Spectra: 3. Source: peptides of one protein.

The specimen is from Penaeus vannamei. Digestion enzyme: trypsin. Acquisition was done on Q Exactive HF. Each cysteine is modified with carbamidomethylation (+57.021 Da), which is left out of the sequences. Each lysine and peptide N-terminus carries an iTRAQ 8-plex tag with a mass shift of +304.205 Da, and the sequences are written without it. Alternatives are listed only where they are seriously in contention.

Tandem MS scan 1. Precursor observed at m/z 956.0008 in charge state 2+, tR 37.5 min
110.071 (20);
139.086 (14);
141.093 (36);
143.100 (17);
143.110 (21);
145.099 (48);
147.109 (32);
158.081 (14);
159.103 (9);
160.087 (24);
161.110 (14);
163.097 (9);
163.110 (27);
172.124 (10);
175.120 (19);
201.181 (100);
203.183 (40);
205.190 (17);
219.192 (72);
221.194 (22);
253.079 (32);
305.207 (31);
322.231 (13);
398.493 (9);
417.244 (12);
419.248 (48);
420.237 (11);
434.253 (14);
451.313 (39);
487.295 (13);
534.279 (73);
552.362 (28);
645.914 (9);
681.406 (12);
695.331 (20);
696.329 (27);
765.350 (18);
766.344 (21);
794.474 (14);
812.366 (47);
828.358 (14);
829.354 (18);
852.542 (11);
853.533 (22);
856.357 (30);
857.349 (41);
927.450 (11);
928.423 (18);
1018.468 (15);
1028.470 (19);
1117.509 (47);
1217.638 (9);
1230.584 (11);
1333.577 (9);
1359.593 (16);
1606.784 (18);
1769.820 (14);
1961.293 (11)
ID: NDYDSFAIETK (almost certain)
What each peak is:
| m/z | ion |
|---|---|
| 451.313 | y1 |
| 552.362 | y2 |
| 681.406 | y3 |
| 419.248 | b1 |
| 534.279 | b2 |
| 812.366 | b4 |
| 1117.509 | b7 |
| 1230.584 | b8 |
| 1028.470 | b6-H2O |

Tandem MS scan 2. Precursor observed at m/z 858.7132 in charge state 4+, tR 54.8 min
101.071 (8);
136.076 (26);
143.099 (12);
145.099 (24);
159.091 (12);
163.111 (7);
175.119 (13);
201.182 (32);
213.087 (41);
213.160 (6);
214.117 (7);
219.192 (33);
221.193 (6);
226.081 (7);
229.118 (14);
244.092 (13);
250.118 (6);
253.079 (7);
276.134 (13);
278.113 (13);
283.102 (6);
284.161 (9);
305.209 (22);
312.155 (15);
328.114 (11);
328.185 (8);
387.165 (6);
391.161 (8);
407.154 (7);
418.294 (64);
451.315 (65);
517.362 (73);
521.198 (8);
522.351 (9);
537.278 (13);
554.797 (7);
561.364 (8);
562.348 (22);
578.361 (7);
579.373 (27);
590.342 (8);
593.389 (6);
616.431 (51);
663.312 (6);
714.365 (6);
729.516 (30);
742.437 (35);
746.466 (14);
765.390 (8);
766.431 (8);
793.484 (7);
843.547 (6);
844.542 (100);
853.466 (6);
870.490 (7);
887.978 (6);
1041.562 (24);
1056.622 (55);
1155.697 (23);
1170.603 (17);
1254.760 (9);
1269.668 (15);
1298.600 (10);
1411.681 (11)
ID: LVVLDPDVVNYNEFQIVEGNQYQK (almost certain)
What each peak is:
| m/z | ion |
|---|---|
| 451.315 | y1 |
| 579.373 | y2 |
| 742.437 | y3 |
| 870.490 | y4 |
| 1041.562 | y6 |
| 1170.603 | y7 |
| 1269.668 | y8 |
| 418.294 | b1 |
| 517.362 | b2 |
| 616.431 | b3 |
| 729.516 | b4 |
| 844.542 | b5 |
| 1056.622 | b7 |
| 1155.697 | b8 |
| 1254.760 | b9 |
| 561.364 | y2-H2O |
| 562.348 | y2-NH3 |
| 853.466 | y4-NH3 |
| 213.087 | internal DP |
| 213.160 | internal VL |
| 214.117 | internal VN |
| 226.081 | internal NE-H2O |
| 229.118 | internal LD |
| 244.092 | internal NE |
| 250.118 | internal NY-CO |
| 276.134 | internal FQ |
| 278.113 | internal NY |
| 312.155 | internal PDV |
| 328.114 | internal DPD |
| 328.185 | internal VLD |
| 391.161 | internal NEF |
| 407.154 | internal YNE |
| 521.198 | internal NYNE |
| 101.071 | immonium Q |
| 136.076 | immonium Y |
| 305.209 | whole tag |

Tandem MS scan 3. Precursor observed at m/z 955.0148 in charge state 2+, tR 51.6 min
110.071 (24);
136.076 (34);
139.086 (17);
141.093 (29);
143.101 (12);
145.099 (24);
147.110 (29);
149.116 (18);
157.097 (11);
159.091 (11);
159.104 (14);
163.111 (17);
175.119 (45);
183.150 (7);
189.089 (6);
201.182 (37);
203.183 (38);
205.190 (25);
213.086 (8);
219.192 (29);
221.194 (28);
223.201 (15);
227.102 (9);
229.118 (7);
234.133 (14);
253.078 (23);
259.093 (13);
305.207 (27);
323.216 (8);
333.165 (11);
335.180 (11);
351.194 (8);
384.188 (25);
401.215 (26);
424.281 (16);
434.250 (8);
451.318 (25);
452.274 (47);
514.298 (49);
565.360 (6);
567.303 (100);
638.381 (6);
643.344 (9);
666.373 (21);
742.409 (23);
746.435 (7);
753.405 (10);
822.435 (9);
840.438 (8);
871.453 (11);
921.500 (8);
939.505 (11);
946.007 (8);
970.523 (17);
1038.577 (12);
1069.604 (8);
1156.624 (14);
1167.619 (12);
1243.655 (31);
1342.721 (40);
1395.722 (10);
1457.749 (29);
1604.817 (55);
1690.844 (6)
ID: FDVSSVVEVELPER (almost certain)
What each peak is:
| m/z | ion |
|---|---|
| 175.119 | y1 |
| 401.215 | y3 |
| 514.298 | y4 |
| 643.344 | y5 |
| 742.409 | y6 |
| 871.453 | y7 |
| 970.523 | y8 |
| 1069.604 | y9 |
| 1156.624 | y10 |
| 1243.655 | y11 |
| 1342.721 | y12 |
| 1457.749 | y13 |
| 452.274 | b1 |
| 567.303 | b2 |
| 666.373 | b3 |
| 753.405 | b4 |
| 840.438 | b5 |
| 939.505 | b6 |
| 1038.577 | b7 |
| 1167.619 | b8 |
| 1395.722 | b10 |
| 384.188 | y3-NH3 |
| 822.435 | b5-H2O |
| 921.500 | b6-H2O |
| 424.281 | a1 |
| 638.381 | a3 |
| 946.007 | parent-H2O^2 |
| 227.102 | internal PE |
| 229.118 | internal VE |

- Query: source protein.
  Neural-cadherin (C7M84_013360, A0A3R7PEK9).

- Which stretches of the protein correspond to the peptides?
  NDYDSFAIETK (461-471), FDVSSVVEVELPER (942-955), LVVLDPDVVNYNEFQIVEGNQYQK (966-989).

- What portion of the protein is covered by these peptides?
  The sequence coverage is 49 of 1146 residues, equal to 4%.